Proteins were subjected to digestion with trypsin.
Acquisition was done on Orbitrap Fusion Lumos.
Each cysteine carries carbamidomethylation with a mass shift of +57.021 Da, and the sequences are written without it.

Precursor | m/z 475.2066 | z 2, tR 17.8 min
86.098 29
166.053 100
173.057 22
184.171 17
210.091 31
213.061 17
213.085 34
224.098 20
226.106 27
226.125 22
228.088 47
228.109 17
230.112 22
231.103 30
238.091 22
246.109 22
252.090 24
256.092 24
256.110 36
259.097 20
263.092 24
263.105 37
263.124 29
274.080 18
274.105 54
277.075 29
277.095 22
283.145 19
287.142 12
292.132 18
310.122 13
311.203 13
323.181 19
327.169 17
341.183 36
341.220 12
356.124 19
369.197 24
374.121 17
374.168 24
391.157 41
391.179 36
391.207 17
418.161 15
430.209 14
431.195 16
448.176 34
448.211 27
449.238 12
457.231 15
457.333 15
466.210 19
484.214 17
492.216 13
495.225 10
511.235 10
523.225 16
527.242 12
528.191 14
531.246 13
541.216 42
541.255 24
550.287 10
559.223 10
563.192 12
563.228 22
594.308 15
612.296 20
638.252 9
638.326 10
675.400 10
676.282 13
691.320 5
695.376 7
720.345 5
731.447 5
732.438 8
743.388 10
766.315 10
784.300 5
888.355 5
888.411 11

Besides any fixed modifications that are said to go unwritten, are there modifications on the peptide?
Yes. To be listed: oxidation on M9.

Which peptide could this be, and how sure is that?
DGTLDGPQM[Oxidation]
How sure: firm

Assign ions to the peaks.
y1 at 166.053 | y3 at 391.157 | y4 at 448.176 | y5 at 563.228 | y6 at 676.282 | b2 at 173.057 | b3 at 274.105 | b6 at 559.223 | y2-CH4SO at 230.112 | y2-NH3 at 277.095 | y3-NH3 at 374.121 | y6-CH4SO at 612.296 | b3-H2O at 256.092 | b5-H2O at 484.214 | b6-H2O at 541.216 | b7-H2O at 638.252 | b8-H2O at 766.315 | a3 at 246.109 | precursor-H2O++ at 466.210 | imm L/I at 86.098